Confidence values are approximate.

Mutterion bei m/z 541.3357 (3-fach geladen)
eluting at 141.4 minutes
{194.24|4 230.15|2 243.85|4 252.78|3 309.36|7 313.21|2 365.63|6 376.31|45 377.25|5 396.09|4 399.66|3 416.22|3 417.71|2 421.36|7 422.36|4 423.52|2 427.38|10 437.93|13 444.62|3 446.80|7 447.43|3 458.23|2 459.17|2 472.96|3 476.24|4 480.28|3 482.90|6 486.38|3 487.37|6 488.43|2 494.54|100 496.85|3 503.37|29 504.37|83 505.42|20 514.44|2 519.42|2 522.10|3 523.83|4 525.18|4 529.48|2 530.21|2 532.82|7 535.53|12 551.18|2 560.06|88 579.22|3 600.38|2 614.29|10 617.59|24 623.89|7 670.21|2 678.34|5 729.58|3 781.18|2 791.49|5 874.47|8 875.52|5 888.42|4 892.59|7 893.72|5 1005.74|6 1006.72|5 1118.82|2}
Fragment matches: 494.54 [b7-H2O^2], 560.06 [b8^2], 504.37 [y2], 376.31 [y1], 503.37 [b7^2], 617.59 [y3], 505.42 [y2 13C], 437.93 [b6-H2O^2], 535.53 [precursor-H2O^3], 446.80 [b6^2], 892.59 [b6], 1005.74 [b7], 487.37 [y2-NH3], 678.34 [b4], 791.49 [b5], 377.25 [y1 13C], 1006.72 [b7 13C], 486.38 [y2-H2O], 472.96 [y6^2], 579.22 [b3], 488.43 [y2-NH3 13C], 600.38 [y3-NH3], 1118.82 [b8]
Match: (+229.16)-AYDVLTLLQK(+229.16)
Match confidence: 99%
Competing matches: -
Molecular formula: C70[13C]8H130N14[15N]2O20
Theoretical neutral mass: 1620.9856 Da
Precursor error: -0.2 ppm
Residues whose order the peaks leave open: A1-D3

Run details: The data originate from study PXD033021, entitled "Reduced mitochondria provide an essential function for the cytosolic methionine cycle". Taxon: Paratrimastix pyriformis. Conditions of this sample: material: cells; tmt channels: differential centrifugation subcellular fractions (LOPIT). Peptides were produced with trypsin as the protease. Setup: Orbitrap Fusion, CID. The fragment scans are low resolution (about ±0.5 m/z).